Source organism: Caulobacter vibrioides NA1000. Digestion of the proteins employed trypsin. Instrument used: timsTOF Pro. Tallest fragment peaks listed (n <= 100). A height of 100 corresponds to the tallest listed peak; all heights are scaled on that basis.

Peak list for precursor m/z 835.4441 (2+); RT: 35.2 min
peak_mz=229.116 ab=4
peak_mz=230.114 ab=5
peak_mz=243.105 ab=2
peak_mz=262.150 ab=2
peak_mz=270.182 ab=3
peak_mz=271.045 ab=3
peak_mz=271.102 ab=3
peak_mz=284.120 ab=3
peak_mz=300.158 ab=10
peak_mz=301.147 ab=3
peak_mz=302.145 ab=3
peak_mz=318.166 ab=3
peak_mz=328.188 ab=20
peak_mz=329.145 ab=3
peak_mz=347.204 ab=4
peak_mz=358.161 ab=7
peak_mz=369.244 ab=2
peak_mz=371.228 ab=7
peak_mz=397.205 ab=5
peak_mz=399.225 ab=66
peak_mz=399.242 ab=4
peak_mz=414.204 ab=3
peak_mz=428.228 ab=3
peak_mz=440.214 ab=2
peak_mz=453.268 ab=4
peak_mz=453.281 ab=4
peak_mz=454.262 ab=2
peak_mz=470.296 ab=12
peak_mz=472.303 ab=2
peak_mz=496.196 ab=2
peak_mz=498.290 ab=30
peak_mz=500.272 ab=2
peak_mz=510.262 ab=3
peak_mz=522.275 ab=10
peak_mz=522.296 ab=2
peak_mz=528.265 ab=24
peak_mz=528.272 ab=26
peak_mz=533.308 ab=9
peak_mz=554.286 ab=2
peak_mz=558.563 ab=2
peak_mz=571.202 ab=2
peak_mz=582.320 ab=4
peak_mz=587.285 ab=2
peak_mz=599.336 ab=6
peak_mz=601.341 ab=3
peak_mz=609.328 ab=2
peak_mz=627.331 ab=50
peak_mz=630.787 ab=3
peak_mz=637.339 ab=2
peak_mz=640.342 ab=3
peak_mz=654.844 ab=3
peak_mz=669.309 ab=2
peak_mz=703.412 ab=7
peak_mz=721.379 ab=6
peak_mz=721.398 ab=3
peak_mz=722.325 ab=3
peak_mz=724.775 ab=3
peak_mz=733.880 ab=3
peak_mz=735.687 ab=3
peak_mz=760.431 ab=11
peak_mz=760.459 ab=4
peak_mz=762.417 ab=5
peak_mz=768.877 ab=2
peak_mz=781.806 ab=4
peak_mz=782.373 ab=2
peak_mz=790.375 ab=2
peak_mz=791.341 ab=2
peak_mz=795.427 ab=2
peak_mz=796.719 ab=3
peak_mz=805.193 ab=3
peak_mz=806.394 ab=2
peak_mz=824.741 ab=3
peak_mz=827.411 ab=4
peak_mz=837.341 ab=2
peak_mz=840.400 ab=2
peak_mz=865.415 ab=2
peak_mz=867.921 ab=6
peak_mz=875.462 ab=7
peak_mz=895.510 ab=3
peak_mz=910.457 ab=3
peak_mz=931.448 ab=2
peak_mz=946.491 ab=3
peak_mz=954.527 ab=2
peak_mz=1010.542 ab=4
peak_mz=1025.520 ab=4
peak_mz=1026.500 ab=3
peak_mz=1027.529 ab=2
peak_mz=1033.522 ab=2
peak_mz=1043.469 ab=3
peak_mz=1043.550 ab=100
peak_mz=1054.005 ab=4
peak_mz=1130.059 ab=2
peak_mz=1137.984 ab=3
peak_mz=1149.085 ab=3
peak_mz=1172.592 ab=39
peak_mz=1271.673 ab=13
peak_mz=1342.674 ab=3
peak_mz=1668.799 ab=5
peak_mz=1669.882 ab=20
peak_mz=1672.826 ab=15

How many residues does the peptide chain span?
17 residues long.

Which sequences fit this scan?
VEVAVEPADGGLSVTAR - 0.99

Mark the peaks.
229.116 (b2+), 270.182 (internal VAV), 300.158 (internal EVA), 328.188 (b3+), 347.204 (y3+), 371.228 (a4+), 399.225 (b4+), 470.296 (a5+), 498.290 (b5+), 522.275 (y11++), 533.308 (y5+), 599.336 (a6+), 609.328 (b6-H2O+), 627.331 (b6+), 703.412 (y7+), 721.379 (y15++), 760.431 (y8+), 795.427 (b8+), 875.462 (y9+), 910.457 (b9+), 946.491 (y10+), 1025.520 (y11-H2O+), 1043.550 (y11+), 1172.592 (y12+), 1271.673 (y13+), 1342.674 (y14+), 1669.882 (precursor+)

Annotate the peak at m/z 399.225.
m/z 399.225 = b4+; the first 4 residues (VEVA), charge 1+.

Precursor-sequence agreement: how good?
We calculate m/z 835.4414, so the error is +3.2 ppm.

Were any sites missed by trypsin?
No, none.

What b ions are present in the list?
b2, b3, b4, b5, b6, b8 and b9.